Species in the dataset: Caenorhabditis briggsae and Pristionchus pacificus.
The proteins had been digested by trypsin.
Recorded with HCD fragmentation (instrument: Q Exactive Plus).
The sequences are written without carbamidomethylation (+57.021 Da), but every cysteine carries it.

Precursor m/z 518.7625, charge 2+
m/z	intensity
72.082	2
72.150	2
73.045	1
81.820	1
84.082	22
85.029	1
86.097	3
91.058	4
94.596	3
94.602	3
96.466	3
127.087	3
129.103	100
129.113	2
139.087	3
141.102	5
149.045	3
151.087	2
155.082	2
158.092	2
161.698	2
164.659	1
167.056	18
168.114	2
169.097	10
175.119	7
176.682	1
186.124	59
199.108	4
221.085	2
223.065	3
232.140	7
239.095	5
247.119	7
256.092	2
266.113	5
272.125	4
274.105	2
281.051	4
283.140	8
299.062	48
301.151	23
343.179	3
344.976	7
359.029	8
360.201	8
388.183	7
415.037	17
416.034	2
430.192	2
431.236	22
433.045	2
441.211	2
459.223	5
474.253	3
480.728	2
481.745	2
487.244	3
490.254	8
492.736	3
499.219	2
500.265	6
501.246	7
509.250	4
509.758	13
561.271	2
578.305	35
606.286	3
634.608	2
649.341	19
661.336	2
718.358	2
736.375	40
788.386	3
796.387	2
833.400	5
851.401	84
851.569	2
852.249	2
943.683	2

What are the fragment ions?
y1 +R at 175.119, y2 +G at 232.140, y3 +Q at 360.201, y4 +A at 431.236, y5 +F at 578.305, y6 +A at 649.341, y7 +S at 736.375, y8 +D at 851.401, y9^2 +K at 490.254, b2 +GK at 186.124, b3 +D at 301.151, b4 +S at 388.183, b5 +A at 459.223, b6 +F at 606.286, y1-NH3 at 158.092, y7-H2O at 718.358, b2-H2O at 168.114, b2-NH3 at 169.097, b3-H2O at 283.140, b5-H2O at 441.211, precursor-H2O^2 at 509.758, int(DSA-H2O) at 256.092, int(DSA) at 274.105, immonium K-NH3 at 84.082, immonium R at 129.113

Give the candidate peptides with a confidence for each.
1) GKDSAFAQGR (secure)